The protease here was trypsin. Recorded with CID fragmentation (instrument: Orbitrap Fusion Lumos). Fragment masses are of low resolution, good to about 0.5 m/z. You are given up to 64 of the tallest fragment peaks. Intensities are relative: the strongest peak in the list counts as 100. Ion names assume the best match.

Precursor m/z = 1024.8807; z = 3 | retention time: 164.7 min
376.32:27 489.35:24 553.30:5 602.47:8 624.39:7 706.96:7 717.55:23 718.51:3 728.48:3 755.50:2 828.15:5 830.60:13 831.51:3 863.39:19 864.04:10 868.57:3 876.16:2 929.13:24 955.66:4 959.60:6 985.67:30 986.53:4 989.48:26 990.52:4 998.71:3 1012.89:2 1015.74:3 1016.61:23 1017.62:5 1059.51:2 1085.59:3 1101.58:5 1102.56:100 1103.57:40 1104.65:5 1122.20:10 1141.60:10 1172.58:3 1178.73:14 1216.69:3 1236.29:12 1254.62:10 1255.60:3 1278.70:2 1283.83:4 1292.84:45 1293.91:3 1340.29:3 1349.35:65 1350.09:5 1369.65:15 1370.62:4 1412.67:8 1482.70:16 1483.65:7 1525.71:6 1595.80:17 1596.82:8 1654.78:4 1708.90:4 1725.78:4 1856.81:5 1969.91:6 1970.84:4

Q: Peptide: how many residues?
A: Its length is 23 residues.

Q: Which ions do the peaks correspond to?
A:
m/z 376.32: y1
m/z 489.35: y2
m/z 602.47: y3
m/z 717.55: y4
m/z 718.51: y4 M+1
m/z 828.15: b12(2+)
m/z 830.60: y5
m/z 831.51: y5 M+1
m/z 863.39: b13(2+)
m/z 929.13: b14(2+)
m/z 959.60: y6
m/z 985.67: b15(2+)
m/z 989.48: b6
m/z 990.52: b6 M+1
m/z 998.71: y7-H2O
m/z 1016.61: y7
m/z 1017.62: y7 M+1
m/z 1102.56: b7
m/z 1103.57: b7 M+1
m/z 1122.20: b18(2+)
m/z 1178.73: b19(2+)
m/z 1216.69: y9
m/z 1236.29: b20(2+)
m/z 1278.70: y21(2+)
m/z 1283.83: b21-H2O(2+)
m/z 1292.84: b21(2+)
m/z 1340.29: b22-H2O(2+)
m/z 1349.35: b22(2+)
m/z 1412.67: b10
m/z 1525.71: b11
m/z 1654.78: b12
m/z 1708.90: b13-NH3
m/z 1725.78: b13
m/z 1856.81: b14
m/z 1969.91: b15
m/z 1970.84: b15 M+1

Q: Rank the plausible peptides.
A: (+229.16)-QC(+57.02)ENDIIPNVLEAMISGELDILK(+229.16), probability 99%